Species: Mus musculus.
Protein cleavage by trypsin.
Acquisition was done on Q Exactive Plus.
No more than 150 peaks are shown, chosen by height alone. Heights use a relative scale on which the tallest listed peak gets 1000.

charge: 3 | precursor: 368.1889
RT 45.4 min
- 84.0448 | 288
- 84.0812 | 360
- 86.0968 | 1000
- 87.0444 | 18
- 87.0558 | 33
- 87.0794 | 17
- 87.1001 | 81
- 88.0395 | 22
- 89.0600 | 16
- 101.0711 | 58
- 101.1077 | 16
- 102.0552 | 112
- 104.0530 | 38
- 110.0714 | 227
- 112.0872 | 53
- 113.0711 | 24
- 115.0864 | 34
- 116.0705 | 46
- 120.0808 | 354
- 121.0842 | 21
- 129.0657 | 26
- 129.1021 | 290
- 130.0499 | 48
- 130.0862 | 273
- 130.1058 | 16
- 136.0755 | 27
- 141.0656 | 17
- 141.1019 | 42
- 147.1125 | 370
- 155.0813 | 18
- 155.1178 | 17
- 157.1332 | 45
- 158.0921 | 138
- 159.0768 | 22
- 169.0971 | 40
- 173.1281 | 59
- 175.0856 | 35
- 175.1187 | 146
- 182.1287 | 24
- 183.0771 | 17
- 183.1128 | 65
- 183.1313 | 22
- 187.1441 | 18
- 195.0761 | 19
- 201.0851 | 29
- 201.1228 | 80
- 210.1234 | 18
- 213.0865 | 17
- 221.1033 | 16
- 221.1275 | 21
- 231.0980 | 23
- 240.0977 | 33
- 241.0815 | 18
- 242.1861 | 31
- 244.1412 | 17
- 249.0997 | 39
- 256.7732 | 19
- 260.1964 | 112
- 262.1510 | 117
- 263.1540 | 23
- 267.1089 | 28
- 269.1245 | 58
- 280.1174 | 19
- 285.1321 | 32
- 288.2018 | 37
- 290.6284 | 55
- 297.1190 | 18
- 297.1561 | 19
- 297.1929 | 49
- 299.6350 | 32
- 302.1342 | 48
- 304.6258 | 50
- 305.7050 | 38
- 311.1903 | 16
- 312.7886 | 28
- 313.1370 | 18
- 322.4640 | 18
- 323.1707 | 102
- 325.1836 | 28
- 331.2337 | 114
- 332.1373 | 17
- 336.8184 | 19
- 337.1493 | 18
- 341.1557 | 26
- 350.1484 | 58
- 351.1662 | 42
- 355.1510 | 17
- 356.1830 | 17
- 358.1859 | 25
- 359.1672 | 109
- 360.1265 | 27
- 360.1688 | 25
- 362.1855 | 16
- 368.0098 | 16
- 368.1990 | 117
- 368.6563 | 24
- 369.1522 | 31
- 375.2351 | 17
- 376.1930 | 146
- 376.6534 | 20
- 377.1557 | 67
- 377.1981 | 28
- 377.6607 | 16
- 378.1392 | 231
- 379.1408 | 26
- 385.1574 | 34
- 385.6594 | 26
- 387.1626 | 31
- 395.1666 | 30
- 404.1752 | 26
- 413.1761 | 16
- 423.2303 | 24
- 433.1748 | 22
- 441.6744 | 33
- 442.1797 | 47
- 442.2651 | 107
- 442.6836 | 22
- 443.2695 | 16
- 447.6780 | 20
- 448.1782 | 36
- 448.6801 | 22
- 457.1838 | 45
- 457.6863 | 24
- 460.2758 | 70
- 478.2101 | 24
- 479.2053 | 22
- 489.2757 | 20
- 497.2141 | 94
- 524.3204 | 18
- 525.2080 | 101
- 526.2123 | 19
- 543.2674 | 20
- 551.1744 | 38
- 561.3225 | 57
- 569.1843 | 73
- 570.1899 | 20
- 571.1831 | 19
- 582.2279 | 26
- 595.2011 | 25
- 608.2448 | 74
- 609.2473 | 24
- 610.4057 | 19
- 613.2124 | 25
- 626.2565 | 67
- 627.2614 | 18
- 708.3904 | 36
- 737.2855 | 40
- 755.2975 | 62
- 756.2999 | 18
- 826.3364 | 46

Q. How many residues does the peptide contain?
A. It contains 9 residues.

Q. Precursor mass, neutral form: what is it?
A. 1101.545 Da, calculated as (m/z − 1.00728) × 3.

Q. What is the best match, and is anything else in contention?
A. QEHFTEALK (firm)

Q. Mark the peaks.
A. 84.0448 -> imm. E-H2O, 84.0812 -> imm. K-NH3, 86.0968 -> imm. L/I, 101.0711 -> a1, 101.1077 -> imm. K, 102.0552 -> imm. E, 110.0714 -> imm. H, 120.0808 -> imm. F, 121.0842 -> imm. F M+1, 129.1021 -> y1-H2O, 130.0862 -> y1-NH3, 130.1058 -> y1-H2O M+1, 147.1125 -> y1, 183.0771 -> int(EA-H2O), 201.0851 -> int(EA), 213.0865 -> int(TE-H2O), 231.0980 -> int(TE), 240.0977 -> b2-H2O, 241.0815 -> b2-NH3, 242.1861 -> y2-H2O, 249.0997 -> int(EH-H2O), 260.1964 -> y2, 267.1089 -> int(EH), 285.1321 -> int(HF), 302.1342 -> int(TEA), 313.1370 -> b5-H2O(2+), 331.2337 -> y3, 362.1855 -> prec-H2O(3+), 377.1557 -> b3-H2O, 378.1392 -> b3-NH3, 379.1408 -> b3-NH3 M+1, 395.1666 -> b3, 413.1761 -> b7-H2O(2+), 423.2303 -> y7(2+), 442.2651 -> y4-H2O, 443.2695 -> y4-H2O M+1, 460.2758 -> y4, 525.2080 -> b4-NH3, 526.2123 -> b4-NH3 M+1, 561.3225 -> y5, 626.2565 -> b5-NH3, 627.2614 -> b5-NH3 M+1, 708.3904 -> y6, 755.2975 -> b6-NH3, 756.2999 -> b6-NH3 M+1, 826.3364 -> b7-NH3

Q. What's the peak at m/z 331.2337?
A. Identity of m/z 331.2337: y3 - the last 3 residues (ALK), charge 1+.

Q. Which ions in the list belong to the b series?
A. b3.

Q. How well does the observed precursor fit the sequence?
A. Calculated m/z 368.1891 implies an error of -0.5 ppm.

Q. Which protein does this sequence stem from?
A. ATPase family gene 2 protein homolog B (Afg2b, A0A7N9VSG0), residues 711 to 719.